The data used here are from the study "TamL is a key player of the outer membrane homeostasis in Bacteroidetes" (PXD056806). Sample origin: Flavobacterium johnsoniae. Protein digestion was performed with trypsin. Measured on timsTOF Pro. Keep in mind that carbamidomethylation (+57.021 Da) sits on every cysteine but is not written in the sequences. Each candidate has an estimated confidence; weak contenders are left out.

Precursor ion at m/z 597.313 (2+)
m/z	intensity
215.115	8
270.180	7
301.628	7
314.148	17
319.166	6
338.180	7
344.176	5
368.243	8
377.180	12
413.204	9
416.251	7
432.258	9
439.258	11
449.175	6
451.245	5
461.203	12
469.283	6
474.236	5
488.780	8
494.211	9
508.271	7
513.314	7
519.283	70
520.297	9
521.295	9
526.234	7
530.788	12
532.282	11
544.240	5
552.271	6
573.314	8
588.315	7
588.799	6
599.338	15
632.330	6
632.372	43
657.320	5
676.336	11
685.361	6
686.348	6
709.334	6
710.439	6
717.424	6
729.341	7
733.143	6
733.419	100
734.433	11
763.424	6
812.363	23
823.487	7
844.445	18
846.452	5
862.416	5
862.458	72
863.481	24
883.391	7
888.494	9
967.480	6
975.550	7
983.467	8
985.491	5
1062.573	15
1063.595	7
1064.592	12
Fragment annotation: {"319.17": "y3 +SGR", "432.26": "y4 +L", "519.28": "y5 +S", "632.37": "y6 +I", "733.42": "y7 +T", "862.46": "y8 +E", "975.55": "y9 +I", "1062.57": "y10 +S", "461.20": "b4", "215.12": "y2-NH3", "844.45": "y8-H2O", "314.15": "b3-H2O", "544.24": "b5-H2O", "657.32": "b6-H2O", "588.32": "precursor-H2O++", "588.80": "precursor-NH3++"}
Top hit: MSIETISLSGR 0.99
Mods: none
Formula: C49H88N14O18S
Monoisotopic mass: 1192.6122 Da
Bond coverage: 8 of 10
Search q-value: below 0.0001
Source protein: NADH-quinone oxidoreductase subunit I (nuoI, A0A1M5H5T6)
Precursor neutral mass: 1192.611 Da
Order taken from the database: S9-R11